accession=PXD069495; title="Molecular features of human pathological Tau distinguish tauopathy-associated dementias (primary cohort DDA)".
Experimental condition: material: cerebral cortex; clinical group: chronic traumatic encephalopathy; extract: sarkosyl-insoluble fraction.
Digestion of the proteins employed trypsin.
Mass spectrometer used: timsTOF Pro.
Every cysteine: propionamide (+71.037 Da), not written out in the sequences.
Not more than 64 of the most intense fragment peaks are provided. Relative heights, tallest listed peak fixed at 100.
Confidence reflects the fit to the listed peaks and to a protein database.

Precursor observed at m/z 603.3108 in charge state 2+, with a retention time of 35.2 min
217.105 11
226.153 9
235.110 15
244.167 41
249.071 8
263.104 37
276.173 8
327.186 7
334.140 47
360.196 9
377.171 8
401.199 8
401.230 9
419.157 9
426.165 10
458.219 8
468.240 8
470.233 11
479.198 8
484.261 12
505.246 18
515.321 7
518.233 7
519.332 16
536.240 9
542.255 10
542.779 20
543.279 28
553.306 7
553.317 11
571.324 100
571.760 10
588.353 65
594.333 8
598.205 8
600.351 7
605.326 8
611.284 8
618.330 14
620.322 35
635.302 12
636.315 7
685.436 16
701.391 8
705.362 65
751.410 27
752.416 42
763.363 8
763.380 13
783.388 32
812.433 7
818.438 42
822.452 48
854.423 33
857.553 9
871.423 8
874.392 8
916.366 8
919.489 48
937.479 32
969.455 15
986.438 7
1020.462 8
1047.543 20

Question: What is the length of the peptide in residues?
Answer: Its length is 12 residues.

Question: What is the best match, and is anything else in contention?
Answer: SAGATLSICSPK
Reliability: high, 99%

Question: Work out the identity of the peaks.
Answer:
| m/z | ion |
|---|---|
| 244.167 | y2 |
| 505.246 | y4 |
| 618.330 | y5 |
| 701.391 | b8 |
| 705.362 | y6 |
| 818.438 | y7 |
| 919.489 | y8 |
| 1047.543 | y10 |

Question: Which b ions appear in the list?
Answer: b8.

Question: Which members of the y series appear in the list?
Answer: y2, y4, y5, y6, y7, y8 and y10.

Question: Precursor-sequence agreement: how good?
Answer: The error is -4.2 ppm relative to the theoretical m/z of 603.3134.

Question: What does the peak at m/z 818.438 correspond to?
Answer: The peak at m/z 818.438 is assigned to y7, which represents the last 7 residues (LSICSPK), charge 1+.